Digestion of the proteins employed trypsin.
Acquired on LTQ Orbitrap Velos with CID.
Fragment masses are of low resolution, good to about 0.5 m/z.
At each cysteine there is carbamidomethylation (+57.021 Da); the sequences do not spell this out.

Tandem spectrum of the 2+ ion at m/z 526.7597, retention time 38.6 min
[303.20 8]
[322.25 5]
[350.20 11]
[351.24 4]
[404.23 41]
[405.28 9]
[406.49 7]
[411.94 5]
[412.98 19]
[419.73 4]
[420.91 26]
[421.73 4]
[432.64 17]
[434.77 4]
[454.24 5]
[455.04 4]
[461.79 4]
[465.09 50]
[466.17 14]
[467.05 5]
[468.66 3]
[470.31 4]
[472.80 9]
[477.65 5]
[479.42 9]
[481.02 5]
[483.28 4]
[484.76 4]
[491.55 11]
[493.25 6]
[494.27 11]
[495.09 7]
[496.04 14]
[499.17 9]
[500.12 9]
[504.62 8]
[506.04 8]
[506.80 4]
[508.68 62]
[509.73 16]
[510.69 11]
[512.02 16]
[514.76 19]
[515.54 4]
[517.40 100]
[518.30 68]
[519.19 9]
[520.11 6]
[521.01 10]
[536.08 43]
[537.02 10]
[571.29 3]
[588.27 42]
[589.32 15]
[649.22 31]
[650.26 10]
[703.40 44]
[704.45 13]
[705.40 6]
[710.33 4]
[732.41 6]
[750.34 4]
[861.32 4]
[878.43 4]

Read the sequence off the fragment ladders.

Precursor m/z = 526.7597, charge = 2+, neutral mass = 1051.505 Da.

Stepping through the y ions from the C-terminus, beginning from water plus a proton (19.018):
y2 303.20: +284.18 = maybe F + H, or H + M(+15.99), or K/Q + R; order not shown
y3 404.23: +101.03 = T
y4 517.40: +113.17 = L/I
y5 588.27: +70.87 = A
y6 703.40: +115.13 = D
Beyond the last y ion, up to the whole peptide (MH+): 349.11 = maybe W + Y; order not shown

b series read N-terminus first; origin at a proton (1.007):
b 350.20: +349.19 = maybe W + Y; order not shown
b 465.09: +114.89 = D
b 536.08: +70.99 = A
b 649.22: +113.14 = L/I
b 750.34: +101.12 = T
b 878.43: +128.09 = K/Q
What remains between the final b ion and the whole peptide (MH+, less water)? 156.07 = R

Result: [349.19 Da]DALT(K/Q)R, incomplete where a mass is shown. Each L may be isoleucine.

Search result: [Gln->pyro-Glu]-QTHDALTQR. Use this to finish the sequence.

- [Gln->pyro-Glu]-QTH: calculated 349.139, observed 349.19
Peptide mass: 1051.505 Da (calculated).

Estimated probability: 0.99
Ions assigned:
- 303.20: y2
- 322.25: a3
- 350.20: b3
- 351.24: b3 13C
- 404.23: y3
- 405.28: y3 13C
- 420.91: y7²⁺
- 465.09: b4
- 466.17: b4 13C
- 499.17: y4-H2O
- 517.40: y4
- 536.08: b5
- 537.02: b5 13C
- 571.29: y5-NH3
- 588.27: y5
- 589.32: y5 13C
- 649.22: b6
- 650.26: b6 13C
- 703.40: y6
- 704.45: y6 13C
- 732.41: b7-H2O
- 750.34: b7
- 861.32: b8-NH3
- 878.43: b8